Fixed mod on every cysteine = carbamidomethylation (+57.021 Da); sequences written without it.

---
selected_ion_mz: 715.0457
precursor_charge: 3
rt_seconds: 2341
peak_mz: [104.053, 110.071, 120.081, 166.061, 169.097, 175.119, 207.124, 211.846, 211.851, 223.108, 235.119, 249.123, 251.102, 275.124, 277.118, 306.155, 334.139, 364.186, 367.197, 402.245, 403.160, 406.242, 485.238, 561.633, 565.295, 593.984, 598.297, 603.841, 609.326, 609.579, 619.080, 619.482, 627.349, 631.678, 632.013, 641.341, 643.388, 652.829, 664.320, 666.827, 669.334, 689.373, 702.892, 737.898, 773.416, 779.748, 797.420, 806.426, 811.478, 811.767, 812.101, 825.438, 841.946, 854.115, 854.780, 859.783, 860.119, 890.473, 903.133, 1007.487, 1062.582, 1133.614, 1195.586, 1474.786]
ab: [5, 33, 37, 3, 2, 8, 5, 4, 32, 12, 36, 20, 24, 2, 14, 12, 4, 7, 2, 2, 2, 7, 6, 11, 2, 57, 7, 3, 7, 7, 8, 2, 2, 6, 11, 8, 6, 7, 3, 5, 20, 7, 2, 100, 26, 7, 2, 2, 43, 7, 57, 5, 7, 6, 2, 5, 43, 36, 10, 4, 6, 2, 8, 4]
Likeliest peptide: SYLPHAPPFAGGHPAQLGLGR (0.99)
Mods: none
Formula: C99H147N29O25
Theoretical neutral mass: 2142.1123 Da
Mass error: +1.4 ppm
Explained intensity: 64%
Bonds covered: 13 of 20
Organism: Homo sapiens
Neutral mass: 2142.115 Da
Marked peaks:
* 737.898 = y15²⁺
* 593.984 = y18³⁺
* 811.478 = y8
* 120.081 = immonium F
* 235.119 = int. PH
* 890.473 = y18²⁺
* 110.071 = immonium H
* 773.416 = y16²⁺
* 251.102 = b2
* 669.334 = b6
* 223.108 = a2
* 306.155 = int. PHA
* 632.013 = y19³⁺ 13C
* 1195.586 = b12
* 641.341 = a6
* 175.119 = y1
* 598.297 = b5
* 689.373 = y14²⁺
* 406.242 = y8²⁺
* 841.946 = y17²⁺
* 364.186 = b3
* 631.678 = y19³⁺
* 643.388 = y6
* 1062.582 = y11
* 207.124 = int. PH-CO
* 666.827 = b13²⁺
* 1474.786 = y15
* 169.097 = int. AP
* 402.245 = y4
* 1133.614 = y12

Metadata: The sample was taken from Homo sapiens. The sample: strain: U2OS; material: cells; extract: SUMO-modified peptides enriched; method: Q Exactive HF, fractionated; fraction: fraction 6. Spectra were acquired by HCD fragmentation.